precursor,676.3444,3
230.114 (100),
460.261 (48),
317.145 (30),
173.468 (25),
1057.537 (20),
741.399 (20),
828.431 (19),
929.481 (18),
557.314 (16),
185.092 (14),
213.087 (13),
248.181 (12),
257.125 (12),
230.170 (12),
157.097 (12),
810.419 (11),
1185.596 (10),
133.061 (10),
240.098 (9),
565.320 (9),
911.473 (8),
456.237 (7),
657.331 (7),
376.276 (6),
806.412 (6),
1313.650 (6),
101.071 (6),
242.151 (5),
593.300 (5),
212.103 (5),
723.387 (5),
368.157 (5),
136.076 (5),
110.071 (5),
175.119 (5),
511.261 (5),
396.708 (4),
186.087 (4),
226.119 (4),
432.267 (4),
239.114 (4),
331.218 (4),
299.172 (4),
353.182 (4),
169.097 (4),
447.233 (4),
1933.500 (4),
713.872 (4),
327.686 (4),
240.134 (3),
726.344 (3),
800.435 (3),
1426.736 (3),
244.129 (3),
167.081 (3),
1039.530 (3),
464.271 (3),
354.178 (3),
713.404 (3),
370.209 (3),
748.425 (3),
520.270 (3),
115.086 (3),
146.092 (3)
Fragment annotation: y1 +N (133.06), y2 +P (230.11), y3 +S (317.15), b1 +(tmt)-T (331.22), b2 +E (460.26), b3 +P (557.31), b5 +PS (741.40), b6 +S (828.43), b7 +T (929.48), b8 +Q (1057.54), b9 +Q (1185.60), b10 +Q (1313.65), b11 +L (1426.74), y2-H2O (212.10), y2-NH3 (213.09), b5-H2O (723.39), b6-H2O (810.42), b7-H2O (911.47), b8-H2O (1039.53), a2 (432.27), a5 (713.40), a6 (800.44), internal GV (157.10), internal PS-H2O (167.08), internal PS (185.09), internal QG (186.09), internal GVS-H2O (226.12), internal QL (242.15), internal GVS (244.13), internal QQ (257.13), internal LQG (299.17), internal QQL (370.21), imm(Q) (101.07), whole tag (230.17)
Call: (tmt)-TEPPSSTQQQLQGVSPN
ID confidence: 0.99
Molecular formula: C82[13C]4H140N23[15N]O32; Error: -2.8 ppm; Cleavages seen: 13 of 16; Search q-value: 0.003; Protein match: non-specific serine/threonine protein kinase (CTHT_0023350, G0S4S4); Location: 311-327; Organism: Chaetomium thermophilum; Specificity: one end was not made by the enzyme; Residues the ladder does not order: P4-S5, Q12-V14

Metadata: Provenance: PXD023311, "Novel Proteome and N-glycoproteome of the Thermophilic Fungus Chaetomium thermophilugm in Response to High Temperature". Sample origin: Thermochaetoides thermophila. Sample conditions: strain: CGMCC 3.17990; material: mycelium; medium: CCM medium; time: 3 days growth; temperature: 30, 50 and 55 °C mixed in one TMT set; fraction: 4. Proteins were proteolysed with trypsin. Instrument = Q Exactive Plus; fragmentation = HCD.